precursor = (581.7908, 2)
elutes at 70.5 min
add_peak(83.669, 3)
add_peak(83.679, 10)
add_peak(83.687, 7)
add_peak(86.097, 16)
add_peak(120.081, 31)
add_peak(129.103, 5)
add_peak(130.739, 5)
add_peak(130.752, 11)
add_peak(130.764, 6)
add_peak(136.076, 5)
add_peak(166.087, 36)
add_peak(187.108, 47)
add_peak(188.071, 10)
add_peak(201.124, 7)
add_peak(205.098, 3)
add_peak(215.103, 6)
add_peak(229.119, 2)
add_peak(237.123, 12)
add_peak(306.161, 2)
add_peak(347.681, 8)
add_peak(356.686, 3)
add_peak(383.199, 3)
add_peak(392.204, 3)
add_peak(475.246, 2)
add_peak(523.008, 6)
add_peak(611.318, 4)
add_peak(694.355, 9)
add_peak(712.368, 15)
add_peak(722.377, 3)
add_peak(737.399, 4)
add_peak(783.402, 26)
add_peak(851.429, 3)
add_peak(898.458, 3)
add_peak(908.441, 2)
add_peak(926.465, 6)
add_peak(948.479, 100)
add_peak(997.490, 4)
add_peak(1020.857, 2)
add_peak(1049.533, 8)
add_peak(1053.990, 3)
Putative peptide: DVPERDLTAF
How sure: confident, 99%
Formula: C51H79N13O18 | Calculated mass: 1161.5666 Da | Error: +0.4 ppm | Species: Homo sapiens | Stretches of unproven order: D1-V2, R5-T8
Fragment ions: 948.479 is y8; 187.108 is a2; 166.087 is y1; 120.081 is imm F; 86.097 is imm L/I; 712.368 is int PERDLT; 237.123 is y2; 201.124 is int DL-CO; 215.103 is b2; 926.465 is b8; 611.318 is int PERDL; 997.490 is b9; 851.429 is y7; 722.377 is y6; 898.458 is a8; 908.441 is b8-H2O; 229.119 is int DL

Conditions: The sample is from Homo sapiens. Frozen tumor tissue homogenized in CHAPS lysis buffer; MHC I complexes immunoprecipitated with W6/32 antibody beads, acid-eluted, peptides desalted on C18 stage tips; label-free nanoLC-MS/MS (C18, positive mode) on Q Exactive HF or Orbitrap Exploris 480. Which protease was used? None; the peptides were measured undigested.